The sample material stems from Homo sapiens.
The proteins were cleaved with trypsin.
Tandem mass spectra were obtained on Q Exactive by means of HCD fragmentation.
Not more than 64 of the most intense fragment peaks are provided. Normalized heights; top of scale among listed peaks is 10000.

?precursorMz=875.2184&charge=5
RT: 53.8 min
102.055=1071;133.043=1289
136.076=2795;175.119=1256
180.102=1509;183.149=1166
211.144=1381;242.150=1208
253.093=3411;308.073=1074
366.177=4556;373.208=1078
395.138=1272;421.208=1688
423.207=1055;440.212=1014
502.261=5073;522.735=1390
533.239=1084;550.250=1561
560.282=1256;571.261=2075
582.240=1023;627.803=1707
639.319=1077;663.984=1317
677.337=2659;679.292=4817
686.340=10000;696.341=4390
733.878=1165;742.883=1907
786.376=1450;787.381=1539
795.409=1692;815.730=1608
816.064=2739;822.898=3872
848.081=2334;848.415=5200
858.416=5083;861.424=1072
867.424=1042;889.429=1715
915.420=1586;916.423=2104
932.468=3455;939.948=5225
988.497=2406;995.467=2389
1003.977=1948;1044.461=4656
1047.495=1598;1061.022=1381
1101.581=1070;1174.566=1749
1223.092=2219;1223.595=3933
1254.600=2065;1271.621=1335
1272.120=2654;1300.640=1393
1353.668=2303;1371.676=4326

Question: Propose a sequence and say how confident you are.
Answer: DHLPPPEEEPLVLM[Oxidation]C[Carbamidomethyl]GPPPMIQYAC[Carbamidomethyl]LPNLDHVGHPTER
Match confidence: 99%
Competing matches: none found

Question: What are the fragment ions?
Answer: y1 +R (175.12), y4 +PTE (502.26), y5 +H (639.32), y6 +G (696.34), y7 +V (795.41), y8 +H (932.47), y9 +D (1047.50), y12 +PNL (1371.68), y12²⁺ (686.34), y13²⁺ +L (742.88), y14²⁺ +C[Carbamidomethyl] (822.90), y15²⁺ +A (858.42), y16²⁺ +Y (939.95), y17²⁺ +Q (1003.98), y20²⁺ +PMI (1174.57), y21²⁺ +P (1223.09), y21³⁺ (815.73), y22²⁺ +P (1271.62), y22³⁺ (848.08), b2 +DH (253.09), b3 +L (366.18), b5 +PP (560.28), b7 +PE (786.38), b8 +E (915.42), b9 +E (1044.46), b9²⁺ (522.74), b10²⁺ +P (571.26), b11 +L (1254.60), b11²⁺ (627.80), b12 +V (1353.67), b12²⁺ (677.34), b13²⁺ +L (733.88), y17-NH3²⁺ (995.47), int(LP-CO) (183.15), int(LP) (211.14), int(IQ) (242.15), int(M[Oxidation]C[Carbamidomethyl]) (308.07), int(YAC[Carbamidomethyl]) (395.14), int(PPPE) (421.21), int(PPPM) (423.21), int(PNLD) (440.21), int(PPPEE) (550.25), int(PPEEE) (582.24), int(PPPEEE) (679.29), imm E (102.06), imm C(cam) (133.04), imm Y (136.08), y21³⁺ 13C (816.06), y22³⁺ 13C (848.42), y21²⁺ 13C (1223.60), y22²⁺ 13C (1272.12)

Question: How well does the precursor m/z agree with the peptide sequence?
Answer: A theoretical m/z of 875.2190 puts the error at -0.7 ppm.